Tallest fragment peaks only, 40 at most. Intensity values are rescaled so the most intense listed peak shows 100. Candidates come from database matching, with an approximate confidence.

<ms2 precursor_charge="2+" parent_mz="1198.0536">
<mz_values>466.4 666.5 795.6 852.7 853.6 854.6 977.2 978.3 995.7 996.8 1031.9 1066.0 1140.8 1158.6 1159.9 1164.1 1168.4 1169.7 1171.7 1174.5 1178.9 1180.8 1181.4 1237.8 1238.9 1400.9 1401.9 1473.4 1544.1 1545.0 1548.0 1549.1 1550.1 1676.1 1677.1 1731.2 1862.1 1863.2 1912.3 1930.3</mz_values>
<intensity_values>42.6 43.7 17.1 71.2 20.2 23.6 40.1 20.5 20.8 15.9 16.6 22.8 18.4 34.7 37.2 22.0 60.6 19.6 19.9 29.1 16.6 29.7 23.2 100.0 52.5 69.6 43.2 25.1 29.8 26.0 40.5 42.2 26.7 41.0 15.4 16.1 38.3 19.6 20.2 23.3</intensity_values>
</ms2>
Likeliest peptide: AFDLSWQFYGDNVGETVSFGR (near certain)
Mods: none; Chemical formula: C110H151N27O34; Calculated mass: 2394.0917 Da; Mass error: +0.4 ppm; Matched intensity: 71%; Bond coverage: 12 of 20; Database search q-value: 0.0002; Order taken from the database: A1-D3, L4-S5, N12-V13, T16-V17, S18-R21
Annotation: 466.4 y4, 666.5 y6, 795.6 y7, 852.7 y8, 853.6 y8 M+1, 995.7 b8, 996.8 b8 M+1, 1031.9 y18^2, 1066.0 y10, 1140.8 b9-18, 1158.6 b9, 1180.8 y11, 1237.8 y12, 1238.9 y12 M+1, 1400.9 y13, 1401.9 y13 M+1, 1544.1 b13, 1545.0 b13 M+1, 1548.0 y14, 1549.1 y14 M+1, 1676.1 y15, 1677.1 y15 M+1, 1862.1 y16, 1863.2 y16 M+1, 1912.3 b17-18, 1930.3 b17

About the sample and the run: The analysed material came from Selaginella moellendorffii. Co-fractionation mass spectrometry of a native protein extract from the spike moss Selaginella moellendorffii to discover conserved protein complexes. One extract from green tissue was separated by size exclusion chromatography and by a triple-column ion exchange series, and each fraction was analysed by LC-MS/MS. Cleaved with trypsin. Mass spectrometer: Orbitrap Fusion Lumos. Low-resolution MS/MS; allow 0.5 m/z on fragment masses.